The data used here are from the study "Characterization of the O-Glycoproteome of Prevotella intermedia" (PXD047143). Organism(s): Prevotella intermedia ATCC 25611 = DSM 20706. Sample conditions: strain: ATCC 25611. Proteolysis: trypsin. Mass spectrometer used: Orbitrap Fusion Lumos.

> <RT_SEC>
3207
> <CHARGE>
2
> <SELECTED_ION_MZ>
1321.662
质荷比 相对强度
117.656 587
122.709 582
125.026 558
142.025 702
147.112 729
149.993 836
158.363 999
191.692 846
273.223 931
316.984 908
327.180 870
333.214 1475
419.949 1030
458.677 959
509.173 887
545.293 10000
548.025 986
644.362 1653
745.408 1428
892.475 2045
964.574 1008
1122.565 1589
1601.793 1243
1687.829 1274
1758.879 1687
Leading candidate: TAANNGLEIASTYTLTEFTVPDSVK - 90%
Mods: none
Chemical formula: C116H184N28O42
Monoisotopic mass: 2641.3123 Da
Matched intensity: 61%
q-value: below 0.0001
Protein: DUF4270 domain-containing protein (CTM50_01905, A0A2D3N924)
Protein positions: 162-186
Taxon: Prevotella intermedia
Measured neutral mass: 2641.309 Da
Peak identities: 147.112 y1, 333.214 y3, 545.293 y5, 644.362 y6, 745.408 y7, 892.475 y8, 1122.565 y10, 1687.829 y15, 1758.879 y16